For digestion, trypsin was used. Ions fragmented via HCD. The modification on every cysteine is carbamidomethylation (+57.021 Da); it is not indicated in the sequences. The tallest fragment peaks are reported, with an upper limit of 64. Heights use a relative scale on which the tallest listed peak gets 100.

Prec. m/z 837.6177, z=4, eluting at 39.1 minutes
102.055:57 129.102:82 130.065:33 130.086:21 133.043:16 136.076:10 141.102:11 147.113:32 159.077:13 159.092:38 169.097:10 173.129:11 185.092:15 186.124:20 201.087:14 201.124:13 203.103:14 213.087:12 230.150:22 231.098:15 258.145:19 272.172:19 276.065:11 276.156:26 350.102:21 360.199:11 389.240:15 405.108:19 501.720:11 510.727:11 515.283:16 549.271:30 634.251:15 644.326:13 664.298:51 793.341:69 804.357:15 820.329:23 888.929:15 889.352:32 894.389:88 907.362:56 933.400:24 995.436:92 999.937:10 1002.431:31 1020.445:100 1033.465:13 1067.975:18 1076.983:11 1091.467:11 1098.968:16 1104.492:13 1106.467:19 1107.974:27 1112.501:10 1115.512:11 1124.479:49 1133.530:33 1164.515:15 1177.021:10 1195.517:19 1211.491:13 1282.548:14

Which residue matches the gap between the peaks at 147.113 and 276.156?
The difference is 129.043, which corresponds to glutamate (E), residue mass 129.043.

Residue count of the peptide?
Residues: 28.

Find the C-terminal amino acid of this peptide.
Lysine, i.e. K.

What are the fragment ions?
147.11 [y1], 276.16 [y2], 389.24 [y3], 549.27 [y4], 664.30 [y5], 793.34 [y6], 894.39 [y7], 995.44 [y8], 1124.48 [y9], 1195.52 [y10], 1282.55 [y11], 999.94 [y17 2+], 1107.97 [y19 2+], 1164.52 [y20 2+], 230.15 [b2], 634.25 [b5], 820.33 [b6], 907.36 [b7], 1020.45 [b8], 510.73 [b8 2+], 1133.53 [b9], 888.93 [b15 2+], 1033.47 [b17 2+], 1076.98 [b18 2+], 1112.50 [b19 2+], 1177.02 [b20 2+], 129.10 [y1-H2O], 130.09 [y1-NH3], 258.15 [y2-H2O], 1106.47 [y9-H2O], 1098.97 [y19-H2O 2+], 889.35 [b7-H2O], 1002.43 [b8-H2O], 501.72 [b8-H2O 2+], 1115.51 [b9-H2O], 1067.98 [b18-H2O 2+], 159.08 [internal-SA], 173.13 [internal-SI-CO], 185.09 [internal-TT-H2O], 186.12 [internal-GK], 201.09 [internal-AE], 201.12 [internal-SI], 203.10 [internal-TT], 213.09 [internal-ET-H2O], 231.10 [internal-ET], 276.07 [internal-CD], 405.11 [internal-CDE], 102.06 [imm(E)], 133.04 [imm(C(cam))], 159.09 [imm(W)]

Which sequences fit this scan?
TKCDEWSIISEGKIECESAETTEDCIEK, 99%